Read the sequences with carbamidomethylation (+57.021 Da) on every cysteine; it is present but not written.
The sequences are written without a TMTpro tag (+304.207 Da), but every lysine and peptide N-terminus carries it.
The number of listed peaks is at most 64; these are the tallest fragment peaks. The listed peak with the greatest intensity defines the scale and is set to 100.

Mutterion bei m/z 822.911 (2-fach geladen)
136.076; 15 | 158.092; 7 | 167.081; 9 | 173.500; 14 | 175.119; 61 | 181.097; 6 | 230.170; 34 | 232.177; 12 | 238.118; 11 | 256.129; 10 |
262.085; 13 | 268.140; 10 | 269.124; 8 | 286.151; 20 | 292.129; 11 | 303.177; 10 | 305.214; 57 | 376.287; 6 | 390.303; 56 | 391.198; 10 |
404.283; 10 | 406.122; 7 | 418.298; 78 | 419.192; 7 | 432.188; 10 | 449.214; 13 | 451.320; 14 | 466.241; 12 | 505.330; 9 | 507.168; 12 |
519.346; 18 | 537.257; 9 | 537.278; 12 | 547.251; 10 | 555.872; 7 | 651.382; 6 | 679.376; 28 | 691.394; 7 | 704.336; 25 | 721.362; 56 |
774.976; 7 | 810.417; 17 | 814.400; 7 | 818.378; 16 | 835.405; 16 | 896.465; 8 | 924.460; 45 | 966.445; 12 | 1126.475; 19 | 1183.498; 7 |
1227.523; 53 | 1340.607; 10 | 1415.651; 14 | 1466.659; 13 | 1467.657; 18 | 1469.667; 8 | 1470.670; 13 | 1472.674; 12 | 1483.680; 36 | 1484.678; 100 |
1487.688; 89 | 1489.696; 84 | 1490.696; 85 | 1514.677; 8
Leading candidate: ITCMNPSAYQR (confidence 0.99)
Modifications: only the fixed ones; Calculated mass: 1643.8084 Da; Share of listed intensity explained: 52%; Backbone bonds with an ion: 9 of 10; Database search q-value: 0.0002; Stretches of unproven order: P6-S7
Assignments: {"y1": 175.119, "y2": 303.177, "y3": 466.241, "y4": 537.278, "y6": 721.362, "y7": 835.405, "y8": 966.445, "y9": 1126.475, "y10": 1227.523, "b1": 418.298, "b2": 519.346, "b3": 679.376, "b4": 810.417, "b5": 924.460, "y1-NH3": 158.092, "y2-NH3": 286.151, "y3-NH3": 449.214, "y6-NH3": 704.336, "y7-NH3": 818.378, "a1": 390.303, "a3": 651.382, "a5": 896.465, "precursor-NH3^2": 814.400, "int. PSA-H2O": 238.118, "int. PSA": 256.129, "int. TC": 262.085, "int. YQ": 292.129, "int. CMN": 406.122, "int. PSAY": 419.192, "int. TCMN": 507.168, "int. PSAYQ": 547.251, "immonium Y": 136.076, "cleaved tag": 305.214}

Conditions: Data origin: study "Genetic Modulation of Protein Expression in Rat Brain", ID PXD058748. Species: Rattus norvegicus. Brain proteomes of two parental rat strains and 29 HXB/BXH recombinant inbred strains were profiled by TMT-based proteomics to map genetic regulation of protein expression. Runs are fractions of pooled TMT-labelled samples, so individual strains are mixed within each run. Conditions of this sample: material: whole brain. Digestion of the proteins employed trypsin. Setup: Orbitrap Fusion, HCD.